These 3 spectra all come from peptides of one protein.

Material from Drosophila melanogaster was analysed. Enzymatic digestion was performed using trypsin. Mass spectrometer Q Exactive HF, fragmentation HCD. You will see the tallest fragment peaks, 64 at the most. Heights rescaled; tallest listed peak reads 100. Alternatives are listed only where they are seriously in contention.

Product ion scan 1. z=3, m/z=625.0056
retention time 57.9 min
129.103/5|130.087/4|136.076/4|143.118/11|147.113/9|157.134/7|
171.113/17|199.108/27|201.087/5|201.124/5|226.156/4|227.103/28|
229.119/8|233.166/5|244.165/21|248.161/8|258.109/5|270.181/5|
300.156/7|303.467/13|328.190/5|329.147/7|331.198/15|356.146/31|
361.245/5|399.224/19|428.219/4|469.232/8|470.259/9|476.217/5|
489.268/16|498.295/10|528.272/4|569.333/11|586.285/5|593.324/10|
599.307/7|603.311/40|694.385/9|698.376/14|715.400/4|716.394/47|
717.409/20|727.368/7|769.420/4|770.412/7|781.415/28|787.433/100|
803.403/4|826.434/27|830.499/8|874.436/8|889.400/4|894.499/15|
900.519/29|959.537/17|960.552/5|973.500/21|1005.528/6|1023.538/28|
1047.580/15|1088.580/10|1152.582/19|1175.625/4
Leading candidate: VAVEVAEQFIALNGTSPK
Conf.: 0.99
Fragment matches:
129.103/5 "y1-H2O"|130.087/4 "y1-NH3"|136.076/4 "?"|143.118/11 "a2"|147.113/9 "y1"|157.134/7 "?"|
171.113/17 "b2"|199.108/27 "?"|201.087/5 "internal-AE"|201.124/5 "internal-VE-CO"|226.156/4 "y2-H2O"|227.103/28 "?"|
229.119/8 "internal-VE"|233.166/5 "?"|244.165/21 "y2"|248.161/8 "?"|258.109/5 "internal-EQ"|270.181/5 "b3"|
300.156/7 "internal-AVE"|303.467/13 "?"|328.190/5 "internal-VEV"|329.147/7 "internal-AEQ"|331.198/15 "y3"|356.146/31 "?"|
361.245/5 "?"|399.224/19 "b4"|428.219/4 "?"|469.232/8 "?"|470.259/9 "?"|476.217/5 "internal-AEQF"|
489.268/16 "y5"|498.295/10 "b5"|528.272/4 "?"|569.333/11 "b6"|586.285/5 "y6-NH3"|593.324/10 "?"|
599.307/7 "?"|603.311/40 "y6"|694.385/9 "?"|698.376/14 "b7"|715.400/4 "?"|716.394/47 "y7"|
717.409/20 "?"|727.368/7 "?"|769.420/4 "y8-H2O"|770.412/7 "y8-NH3"|781.415/28 "?"|787.433/100 "y8"|
803.403/4 "?"|826.434/27 "b8"|830.499/8 "?"|874.436/8 "?"|889.400/4 "?"|894.499/15 "?"|
900.519/29 "y9"|959.537/17 "?"|960.552/5 "?"|973.500/21 "b9"|1005.528/6 "?"|1023.538/28 "?"|
1047.580/15 "y10"|1088.580/10 "?"|1152.582/19 "?"|1175.625/4 "?"

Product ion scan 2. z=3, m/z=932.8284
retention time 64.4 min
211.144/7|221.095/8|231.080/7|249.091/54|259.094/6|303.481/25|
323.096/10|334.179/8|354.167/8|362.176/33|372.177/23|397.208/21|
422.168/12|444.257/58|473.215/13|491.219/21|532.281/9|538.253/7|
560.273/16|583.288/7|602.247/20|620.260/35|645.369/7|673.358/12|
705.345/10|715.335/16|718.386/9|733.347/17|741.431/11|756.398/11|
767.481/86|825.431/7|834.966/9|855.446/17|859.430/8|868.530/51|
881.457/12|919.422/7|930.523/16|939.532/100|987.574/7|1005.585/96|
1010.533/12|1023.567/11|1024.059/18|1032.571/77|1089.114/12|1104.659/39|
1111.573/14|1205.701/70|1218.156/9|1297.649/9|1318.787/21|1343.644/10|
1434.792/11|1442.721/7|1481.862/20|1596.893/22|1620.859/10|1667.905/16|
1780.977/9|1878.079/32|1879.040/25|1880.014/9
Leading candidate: M(ox)TLEEIWPLADYITVHTPLIPATR
Conf.: 0.99
Fragment matches:
211.144/7 "internal-PL"|221.095/8 "a2"|231.080/7 "b2-H2O"|249.091/54 "b2"|259.094/6 "internal-EE"|303.481/25 "?"|
323.096/10 "?"|334.179/8 "a3"|354.167/8 "internal-LEE-H2O"|362.176/33 "b3"|372.177/23 "internal-LEE"|397.208/21 "internal-PLAD"|
422.168/12 "?"|444.257/58 "y4"|473.215/13 "?"|491.219/21 "b4"|532.281/9 "?"|538.253/7 "?"|
560.273/16 "internal-PLADY"|583.288/7 "?"|602.247/20 "b5-H2O"|620.260/35 "b5"|645.369/7 "?"|673.358/12 "internal-PLADYI"|
705.345/10 "?"|715.335/16 "b6-H2O"|718.386/9 "?"|733.347/17 "b6"|741.431/11 "y13++"|756.398/11 "?"|
767.481/86 "y7"|825.431/7 "?"|834.966/9 "?"|855.446/17 "?"|859.430/8 "?"|868.530/51 "y8"|
881.457/12 "?"|919.422/7 "b7"|930.523/16 "y17-H2O++"|939.532/100 "y17++"|987.574/7 "y9-H2O"|1005.585/96 "y9"|
1010.533/12 "?"|1023.567/11 "y18-H2O++"|1024.059/18 "y18-NH3++"|1032.571/77 "y18++"|1089.114/12 "y19++"|1104.659/39 "y10"|
1111.573/14 "b19-H2O++"|1205.701/70 "y11"|1218.156/9 "y21++"|1297.649/9 "?"|1318.787/21 "y12"|1343.644/10 "?"|
1434.792/11 "?"|1442.721/7 "?"|1481.862/20 "y13"|1596.893/22 "y14"|1620.859/10 "?"|1667.905/16 "y15"|
1780.977/9 "?"|1878.079/32 "?"|1879.040/25 "?"|1880.014/9 "?"

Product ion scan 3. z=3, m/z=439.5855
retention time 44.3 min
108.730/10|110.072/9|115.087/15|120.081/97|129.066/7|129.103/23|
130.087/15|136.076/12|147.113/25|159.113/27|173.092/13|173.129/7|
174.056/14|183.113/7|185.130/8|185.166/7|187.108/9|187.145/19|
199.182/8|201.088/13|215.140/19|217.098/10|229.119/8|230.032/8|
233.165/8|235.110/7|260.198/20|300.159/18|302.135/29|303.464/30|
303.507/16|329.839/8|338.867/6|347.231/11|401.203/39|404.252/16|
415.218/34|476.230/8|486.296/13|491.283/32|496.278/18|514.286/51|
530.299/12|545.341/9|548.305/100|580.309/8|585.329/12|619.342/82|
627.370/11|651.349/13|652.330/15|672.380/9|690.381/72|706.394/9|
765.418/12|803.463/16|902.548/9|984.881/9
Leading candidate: ITAEVLAAGSGSLK
Conf.: 0.99
Fragment matches:
108.730/10 "?"|110.072/9 "?"|115.087/15 "?"|120.081/97 "?"|129.066/7 "internal-AG"|129.103/23 "y1-H2O"|
130.087/15 "y1-NH3"|136.076/12 "?"|147.113/25 "y1"|159.113/27 "?"|173.092/13 "internal-TA"|173.129/7 "?"|
174.056/14 "?"|183.113/7 "?"|185.130/8 "internal-LA"|185.166/7 "?"|187.108/9 "?"|187.145/19 "a2"|
199.182/8 "?"|201.088/13 "internal-AE"|215.140/19 "b2"|217.098/10 "?"|229.119/8 "internal-EV"|230.032/8 "?"|
233.165/8 "?"|235.110/7 "?"|260.198/20 "y2"|300.159/18 "internal-AEV"|302.135/29 "internal-TAE"|303.464/30 "?"|
303.507/16 "?"|329.839/8 "?"|338.867/6 "?"|347.231/11 "y3"|401.203/39 "internal-TAEV"|404.252/16 "y4"|
415.218/34 "b4"|476.230/8 "?"|486.296/13 "a5"|491.283/32 "y5"|496.278/18 "b5-H2O"|514.286/51 "b5"|
530.299/12 "y6-H2O"|545.341/9 "?"|548.305/100 "y6"|580.309/8 "?"|585.329/12 "?"|619.342/82 "y7"|
627.370/11 "b6"|651.349/13 "?"|652.330/15 "?"|672.380/9 "?"|690.381/72 "y8"|706.394/9 "?"|
765.418/12 "?"|803.463/16 "y9"|902.548/9 "?"|984.881/9 "?"

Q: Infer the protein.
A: GH03305p (Phgdh, Q9VKI8).

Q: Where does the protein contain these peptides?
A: ITAEVLAAGSGSLK (58-71), MTLEEIWPLADYITVHTPLIPATR (191-214), VAVEVAEQFIALNGTSPK (298-315).

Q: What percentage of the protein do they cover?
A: 56 of 332 amino acid residues (17%).